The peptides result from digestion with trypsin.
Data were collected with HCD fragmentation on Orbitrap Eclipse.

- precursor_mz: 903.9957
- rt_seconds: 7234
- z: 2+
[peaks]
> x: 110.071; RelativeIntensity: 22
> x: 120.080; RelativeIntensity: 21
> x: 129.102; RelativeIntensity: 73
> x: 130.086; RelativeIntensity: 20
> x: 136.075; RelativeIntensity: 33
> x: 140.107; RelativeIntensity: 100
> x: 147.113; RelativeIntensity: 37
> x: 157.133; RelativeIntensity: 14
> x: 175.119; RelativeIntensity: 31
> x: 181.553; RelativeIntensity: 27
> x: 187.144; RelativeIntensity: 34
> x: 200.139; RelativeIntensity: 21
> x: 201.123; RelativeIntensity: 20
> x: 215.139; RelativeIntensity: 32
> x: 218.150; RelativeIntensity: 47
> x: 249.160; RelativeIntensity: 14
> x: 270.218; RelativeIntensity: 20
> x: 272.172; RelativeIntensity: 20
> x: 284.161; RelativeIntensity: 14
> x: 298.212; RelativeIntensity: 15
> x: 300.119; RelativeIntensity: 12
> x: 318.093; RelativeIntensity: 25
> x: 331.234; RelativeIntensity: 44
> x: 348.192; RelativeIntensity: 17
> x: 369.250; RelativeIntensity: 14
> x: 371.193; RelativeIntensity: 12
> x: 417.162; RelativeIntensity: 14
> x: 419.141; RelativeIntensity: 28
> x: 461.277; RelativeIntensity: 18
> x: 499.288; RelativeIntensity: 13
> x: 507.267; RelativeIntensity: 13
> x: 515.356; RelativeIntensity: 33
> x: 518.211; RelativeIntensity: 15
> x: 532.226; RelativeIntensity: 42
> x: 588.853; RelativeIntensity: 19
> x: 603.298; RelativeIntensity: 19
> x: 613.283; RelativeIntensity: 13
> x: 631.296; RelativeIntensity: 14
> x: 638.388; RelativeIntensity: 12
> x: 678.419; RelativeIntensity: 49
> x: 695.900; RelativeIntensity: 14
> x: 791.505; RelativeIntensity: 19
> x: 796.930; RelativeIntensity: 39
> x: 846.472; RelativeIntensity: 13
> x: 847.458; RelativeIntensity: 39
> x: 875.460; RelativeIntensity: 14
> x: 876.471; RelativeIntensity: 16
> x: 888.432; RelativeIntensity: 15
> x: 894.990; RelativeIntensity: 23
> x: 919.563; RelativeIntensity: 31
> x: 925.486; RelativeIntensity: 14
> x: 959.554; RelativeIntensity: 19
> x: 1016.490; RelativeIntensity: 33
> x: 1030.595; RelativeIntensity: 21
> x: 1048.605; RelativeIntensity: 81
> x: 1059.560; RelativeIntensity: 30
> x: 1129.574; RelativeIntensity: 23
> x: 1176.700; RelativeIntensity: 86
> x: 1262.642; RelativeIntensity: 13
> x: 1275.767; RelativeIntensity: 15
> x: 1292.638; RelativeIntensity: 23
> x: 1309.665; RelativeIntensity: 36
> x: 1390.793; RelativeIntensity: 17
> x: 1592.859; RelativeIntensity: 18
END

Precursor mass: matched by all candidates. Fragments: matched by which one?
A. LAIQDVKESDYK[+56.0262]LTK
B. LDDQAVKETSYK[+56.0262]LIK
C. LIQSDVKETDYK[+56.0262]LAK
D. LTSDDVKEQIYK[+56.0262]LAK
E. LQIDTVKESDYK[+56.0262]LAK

It is D, LTSDDVKEQIYK[+56.0262]LAK.

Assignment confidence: 90%
Assigned peaks: 1176.70 = y9 | 1048.61 = y8 | 129.10 = y1-H2O | 678.42 = y5 | 218.15 = y2 | 331.23 = y3 | 532.23 = b5 | 796.93 = y13(2+) | 847.46 = y14(2+) | 147.11 = y1 | 187.14 = a2 | 1016.49 = b9 | 136.08 = Y immonium | 515.36 = y4 | 215.14 = b2 | 919.56 = y7 | 419.14 = int(TSDD) | 318.09 = int(SDD) | 1129.57 = b10 | 894.99 = precursor-H2O(2+) | 1292.64 = b11 | 1030.60 = y8-H2O | 200.14 = y2-H2O | 201.12 = y2-NH3 | 270.22 = int(K[+56.0262]L-CO) | 130.09 = y1-NH3 | 588.85 = y9(2+) | 791.51 = y6 | 603.30 = a6 | 461.28 = int(IYK[+56.0262]) | 1592.86 = y13 | 1390.79 = y11 | 348.19 = int(YK[+56.0262]) | 1275.77 = y10 | 298.21 = int(K[+56.0262]L) | 888.43 = b8 | 417.16 = int(SDDV) | 284.16 = b3-H2O | 631.30 = b6 | 695.90 = y11(2+) | 369.25 = int(K[+56.0262]LA) | 499.29 = int(KEQI) | 613.28 = b6-H2O | 371.19 = b7-H2O(2+) | 638.39 = y10(2+)